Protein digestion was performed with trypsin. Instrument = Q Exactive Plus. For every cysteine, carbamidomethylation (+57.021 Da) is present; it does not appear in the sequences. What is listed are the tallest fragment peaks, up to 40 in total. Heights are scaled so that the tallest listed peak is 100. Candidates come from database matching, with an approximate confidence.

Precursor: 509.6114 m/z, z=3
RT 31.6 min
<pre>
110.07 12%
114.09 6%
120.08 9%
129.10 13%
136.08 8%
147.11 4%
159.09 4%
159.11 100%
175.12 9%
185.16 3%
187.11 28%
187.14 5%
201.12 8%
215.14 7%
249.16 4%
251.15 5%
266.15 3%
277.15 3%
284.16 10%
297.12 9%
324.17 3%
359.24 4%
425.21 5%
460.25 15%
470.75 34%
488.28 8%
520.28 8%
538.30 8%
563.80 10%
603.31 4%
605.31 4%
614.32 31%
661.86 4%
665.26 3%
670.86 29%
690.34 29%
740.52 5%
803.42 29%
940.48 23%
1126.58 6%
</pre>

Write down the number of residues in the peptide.
Residues: 14.

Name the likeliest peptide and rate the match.
SVITSVHLSDEALR [firm, 99%]

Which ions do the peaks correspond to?
110.07 imm H
159.11 a_2
175.12 y_1
187.11 b_2
187.14 internal IT-CO
201.12 internal LS
215.14 internal IT
251.15 internal HL
324.17 internal SVH
359.24 y_3
425.21 internal TSVH
470.75 y_8++
488.28 y_4
563.80 y_10++
603.31 y_5
605.31 y_11-H2O++
614.32 y_11++
661.86 y_12-H2O++
670.86 y_12++
690.34 y_6
803.42 y_7
940.48 y_8
1126.58 y_10

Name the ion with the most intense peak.
Ion a_2 is the peak at m/z 159.11: the first 2 residues (SV), charge 1+, minus CO.

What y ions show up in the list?
y1, y3, y4, y5, y6, y7, y8, y10, y11 and y12.